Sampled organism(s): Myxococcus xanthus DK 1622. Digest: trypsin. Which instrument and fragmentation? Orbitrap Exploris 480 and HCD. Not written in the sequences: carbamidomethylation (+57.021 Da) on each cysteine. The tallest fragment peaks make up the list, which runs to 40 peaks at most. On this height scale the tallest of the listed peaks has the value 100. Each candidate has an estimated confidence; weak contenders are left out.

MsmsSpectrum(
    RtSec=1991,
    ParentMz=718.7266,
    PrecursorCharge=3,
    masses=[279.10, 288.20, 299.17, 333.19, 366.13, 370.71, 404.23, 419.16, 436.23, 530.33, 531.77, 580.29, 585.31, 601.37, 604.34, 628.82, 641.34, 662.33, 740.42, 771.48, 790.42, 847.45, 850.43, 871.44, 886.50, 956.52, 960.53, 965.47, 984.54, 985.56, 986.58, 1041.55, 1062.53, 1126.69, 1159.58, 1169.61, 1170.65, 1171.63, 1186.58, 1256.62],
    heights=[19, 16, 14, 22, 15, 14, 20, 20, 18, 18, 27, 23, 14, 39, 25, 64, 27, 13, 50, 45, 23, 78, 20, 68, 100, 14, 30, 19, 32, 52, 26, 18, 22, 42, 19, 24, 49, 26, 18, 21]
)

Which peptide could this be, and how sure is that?
AREVGQVMLGQVDGLALEIR
Match confidence: very strong, 99%

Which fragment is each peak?
* 288.20 = y2+
* 530.33 = y4+
* 601.37 = y5+
* 771.48 = y7+
* 886.50 = y8+
* 985.56 = y9+
* 1170.65 = y11+
* 641.34 = b6+
* 740.42 = b7+
* 370.71 = b7++
* 871.44 = b8+
* 436.23 = b8++
* 984.54 = b9+
* 1041.55 = b10+
* 1169.61 = b11+
* 585.31 = b11++
* 299.17 = internal LGQ
Further peaks fit a co-eluting peptide: YDSAPATDGSGTALGWTVAWK/3 at m/z 718.67, with b2+ 279.10, y2+ 333.19, b3+ 366.13, y3+ 404.23, y6+ 790.42, y7+ 847.45, y8+ 960.53